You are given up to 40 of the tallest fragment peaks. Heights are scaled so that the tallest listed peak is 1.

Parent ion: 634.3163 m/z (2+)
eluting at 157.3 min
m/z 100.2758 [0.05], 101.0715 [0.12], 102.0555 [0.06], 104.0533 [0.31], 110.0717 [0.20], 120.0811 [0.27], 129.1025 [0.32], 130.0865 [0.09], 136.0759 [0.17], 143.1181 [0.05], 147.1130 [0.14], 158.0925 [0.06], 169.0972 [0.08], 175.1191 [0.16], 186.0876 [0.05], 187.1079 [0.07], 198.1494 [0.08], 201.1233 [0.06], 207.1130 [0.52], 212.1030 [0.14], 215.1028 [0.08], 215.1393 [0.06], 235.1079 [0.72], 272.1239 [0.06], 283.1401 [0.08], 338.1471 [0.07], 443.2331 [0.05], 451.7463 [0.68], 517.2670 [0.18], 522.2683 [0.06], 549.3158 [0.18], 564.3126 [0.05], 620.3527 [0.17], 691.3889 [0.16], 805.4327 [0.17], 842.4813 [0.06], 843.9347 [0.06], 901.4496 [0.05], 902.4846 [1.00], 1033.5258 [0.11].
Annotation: 175.1191: y1 +R | 549.3158: y5 | 620.3527: y6 +A | 691.3889: y7 +A | 805.4327: y8 +N | 902.4846: y9 +P | 451.7463: y9^2+ | 1033.5258: y10 +M | 517.2670: y10^2+ | 235.1079: b2 +SF | 158.0925: y1-NH3 | 443.2331: y9-NH3^2+ | 207.1130: a2 | 186.0876: NA internal | 212.1030: PN internal | 283.1401: PNA internal | 104.0533: M immonium | 120.0811: F immonium
Plausible peptides:
1. SFMPNAAGFGLR [99%]
Modifications: none
Chemical formula: C57H86N16O15S
Error: +0.1 ppm
Cleavages seen: 7 of 11
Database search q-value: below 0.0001
Observed mass: 1266.618 Da

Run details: The sample comes from Drosophila melanogaster. Sample conditions: strain: S2R+; material: cells; genotype: control knockdown (lacZ dsRNA). Protein digestion was performed with trypsin. The spectra come from Q Exactive Plus, and fragmentation was by HCD.